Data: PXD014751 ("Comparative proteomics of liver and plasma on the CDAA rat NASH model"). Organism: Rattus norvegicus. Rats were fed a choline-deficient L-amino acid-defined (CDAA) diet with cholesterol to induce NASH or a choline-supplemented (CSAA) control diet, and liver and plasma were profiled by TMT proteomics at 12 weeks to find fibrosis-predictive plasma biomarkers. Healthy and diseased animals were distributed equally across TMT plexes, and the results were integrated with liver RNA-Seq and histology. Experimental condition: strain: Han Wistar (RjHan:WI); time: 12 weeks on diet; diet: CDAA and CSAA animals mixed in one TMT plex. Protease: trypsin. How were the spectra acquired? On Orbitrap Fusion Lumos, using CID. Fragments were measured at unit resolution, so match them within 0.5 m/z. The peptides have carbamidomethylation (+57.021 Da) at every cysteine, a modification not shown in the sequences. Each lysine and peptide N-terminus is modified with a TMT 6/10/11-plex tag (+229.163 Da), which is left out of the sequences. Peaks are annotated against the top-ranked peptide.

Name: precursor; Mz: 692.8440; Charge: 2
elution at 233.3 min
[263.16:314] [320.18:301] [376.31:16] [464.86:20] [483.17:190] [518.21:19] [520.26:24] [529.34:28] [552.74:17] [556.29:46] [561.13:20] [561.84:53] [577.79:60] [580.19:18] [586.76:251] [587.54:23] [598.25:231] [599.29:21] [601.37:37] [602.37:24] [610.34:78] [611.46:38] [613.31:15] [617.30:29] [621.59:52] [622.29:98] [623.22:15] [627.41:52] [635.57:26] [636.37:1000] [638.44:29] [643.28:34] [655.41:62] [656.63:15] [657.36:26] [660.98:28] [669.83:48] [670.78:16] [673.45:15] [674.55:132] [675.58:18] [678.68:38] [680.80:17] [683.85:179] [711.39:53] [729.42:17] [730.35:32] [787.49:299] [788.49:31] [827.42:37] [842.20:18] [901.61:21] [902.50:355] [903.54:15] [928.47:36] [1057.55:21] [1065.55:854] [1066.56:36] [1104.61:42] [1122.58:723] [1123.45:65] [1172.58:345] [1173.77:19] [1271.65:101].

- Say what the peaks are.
  y2: 263.16
y3: 320.18
y4: 483.17
y5: 598.25
y5 isotope: 599.29
b4-NH3: 657.36
b4: 674.55
b4 isotope: 675.58
p-H2O++: 683.85
y6: 711.39
b5: 787.49
b5 isotope: 788.49
b6: 902.50
b6 isotope: 903.54
b7: 1065.55
b7 isotope: 1066.56
b8-H2O: 1104.61
b8: 1122.58
b8 isotope: 1123.45

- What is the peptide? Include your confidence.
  {"SEDILDYGPF": "99%"}